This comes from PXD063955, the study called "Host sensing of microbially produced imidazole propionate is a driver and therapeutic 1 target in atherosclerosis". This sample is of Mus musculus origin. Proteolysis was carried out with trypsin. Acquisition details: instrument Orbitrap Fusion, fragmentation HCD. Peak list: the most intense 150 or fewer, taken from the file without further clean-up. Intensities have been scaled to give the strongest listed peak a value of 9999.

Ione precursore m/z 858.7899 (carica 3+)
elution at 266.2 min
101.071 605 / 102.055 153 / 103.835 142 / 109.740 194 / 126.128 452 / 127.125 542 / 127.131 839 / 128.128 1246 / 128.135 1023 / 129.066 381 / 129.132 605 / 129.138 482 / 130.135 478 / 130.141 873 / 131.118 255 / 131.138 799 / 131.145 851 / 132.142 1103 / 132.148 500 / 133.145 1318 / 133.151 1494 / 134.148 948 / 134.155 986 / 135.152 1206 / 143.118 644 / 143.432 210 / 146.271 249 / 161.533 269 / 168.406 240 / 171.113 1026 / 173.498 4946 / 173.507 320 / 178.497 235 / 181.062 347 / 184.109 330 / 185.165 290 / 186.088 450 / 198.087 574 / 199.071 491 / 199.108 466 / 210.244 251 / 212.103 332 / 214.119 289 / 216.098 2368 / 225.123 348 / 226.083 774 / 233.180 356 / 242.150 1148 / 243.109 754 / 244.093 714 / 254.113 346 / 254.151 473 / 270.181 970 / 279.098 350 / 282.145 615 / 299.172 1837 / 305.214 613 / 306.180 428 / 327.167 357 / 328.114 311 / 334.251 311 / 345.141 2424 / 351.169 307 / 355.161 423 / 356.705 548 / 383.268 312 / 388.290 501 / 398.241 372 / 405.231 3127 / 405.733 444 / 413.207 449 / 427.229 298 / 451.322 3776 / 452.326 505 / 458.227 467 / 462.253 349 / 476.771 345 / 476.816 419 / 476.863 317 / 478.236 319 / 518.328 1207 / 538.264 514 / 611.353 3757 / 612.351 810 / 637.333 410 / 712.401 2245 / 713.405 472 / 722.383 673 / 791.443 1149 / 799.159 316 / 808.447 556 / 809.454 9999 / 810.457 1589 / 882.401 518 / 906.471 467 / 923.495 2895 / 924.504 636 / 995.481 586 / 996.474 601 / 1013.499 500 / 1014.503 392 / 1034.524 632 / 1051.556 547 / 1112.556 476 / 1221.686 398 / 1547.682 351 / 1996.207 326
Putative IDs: {"TNELGDGGVGLVLQGLQNPTC[+57.0215]K[+304.2071]": 0.99}
Modified residues: carbamidomethylation on C21 and a TMTpro tag on K22 | Elemental formula: C103[13C]7H185N29[15N]2O37S | Monoisotopic mass: 2573.3444 Da | Mass error: +1.4 ppm | Bonds covered: 11 of 21 | Protein match: Ribonuclease inhibitor (Rnh1, Q91VI7) | Taxon: Mus musculus | Measured neutral mass: 2573.348 Da
Peak assignments: y1 451.322 | y2 611.353 | y2++ 306.180 | y3 712.401 | y3++ 356.705 | y4 809.454 | y4++ 405.231 | y5 923.495 | y5++ 462.253 | y6 1051.556 | b2 216.098 | b3 345.141 | b4 458.227 | b11 1013.499 | b12 1112.556 | y4-H2O 791.443 | y5-NH3 906.471 | y6-NH3 1034.524 | b2-H2O 198.087 | b2-NH3 199.071 | b3-NH3 328.114 | b10-H2O 882.401 | b11-H2O 995.481 | b11-NH3 996.474 | int(LG-CO) 143.118 | int(LG) 171.113 | int(NP-CO) 184.109 | int(QG) 186.088 | int(PT) 199.108 | int(NP) 212.103 | int(GGV) 214.119 | int(NE-H2O) 226.083 | int(LQ) 242.150 | int(QN) 243.109 | int(NE) 244.093 | int(VGL) 270.181 | int(LQG) 299.172 | int(GLVL) 383.268 | int(VLQG) 398.241 | int(QGLQ) 427.229 | Imm-Q 101.071 | Imm-E 102.055 | cleaved tag 305.214 | reporter ion 126.128 | reporter ion 127.125 | reporter ion 127.131 | reporter ion 128.128 | reporter ion 128.135 | reporter ion 129.132 | reporter ion 129.138 | reporter ion 130.135 | reporter ion 130.141 | reporter ion 131.138 | reporter ion 131.145 | reporter ion 132.142 | reporter ion 132.148 | reporter ion 133.145 | reporter ion 133.151 | reporter ion 134.148 | reporter ion 134.155 | reporter ion 135.152 | y4++ isotope 405.733 | y1 isotope 452.326 | y2 isotope 612.351 | y3 isotope 713.405 | y4 isotope 810.457 | y5 isotope 924.504 | b11 isotope 1014.503